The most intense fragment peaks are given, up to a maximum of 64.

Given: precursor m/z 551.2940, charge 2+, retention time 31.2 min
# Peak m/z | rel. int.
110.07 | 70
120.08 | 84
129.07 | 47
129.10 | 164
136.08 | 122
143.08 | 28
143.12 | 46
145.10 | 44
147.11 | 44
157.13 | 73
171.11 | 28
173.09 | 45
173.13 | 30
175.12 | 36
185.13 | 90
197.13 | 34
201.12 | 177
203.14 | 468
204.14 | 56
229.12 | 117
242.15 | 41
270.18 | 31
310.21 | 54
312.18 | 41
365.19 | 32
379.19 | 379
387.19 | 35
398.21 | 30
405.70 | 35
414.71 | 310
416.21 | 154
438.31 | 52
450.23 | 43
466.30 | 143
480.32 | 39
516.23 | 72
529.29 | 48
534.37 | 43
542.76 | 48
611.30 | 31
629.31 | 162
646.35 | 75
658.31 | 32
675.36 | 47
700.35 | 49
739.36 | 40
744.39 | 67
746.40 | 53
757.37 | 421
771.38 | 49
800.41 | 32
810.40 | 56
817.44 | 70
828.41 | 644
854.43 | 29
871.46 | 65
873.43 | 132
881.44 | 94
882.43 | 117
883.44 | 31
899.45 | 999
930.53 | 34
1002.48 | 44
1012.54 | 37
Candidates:
1. KEEELQAALA (confidence 99%)
Mods: none
Calculated monoisotopic mass: 1100.5714 Da
Bonds covered: 7 of 9
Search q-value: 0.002
Measured neutral mass: 1100.573 Da
Peptide ends: one end was not made by the enzyme
Fragment matches:
* 143.08 = internal AA
* 185.13 = y2-H2O
* 203.14 = y2
* 242.15 = internal LQ
* 379.19 = b6^2+
* 387.19 = b3
* 405.70 = b7-H2O^2+
* 414.71 = b7^2+
* 450.23 = b8^2+
* 516.23 = b4
* 611.30 = b5-H2O
* 629.31 = b5
* 739.36 = b6-H2O
* 757.37 = b6
* 800.41 = a7
* 810.40 = b7-H2O
* 828.41 = b7
* 871.46 = a8
* 881.44 = b8-H2O
* 882.43 = b8-NH3
* 899.45 = b8
* 1012.54 = b9

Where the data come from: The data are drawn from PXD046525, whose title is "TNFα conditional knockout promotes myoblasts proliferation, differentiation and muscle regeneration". The biological material was derived from Mus musculus. Experimental condition: material: primary myoblasts; genotype: floxed control (Tnf flox); time: 2 days differentiation; extract: nuclear protein fraction. Protein cleavage by trypsin. The spectra come from Orbitrap Exploris 480, and fragmentation was by HCD.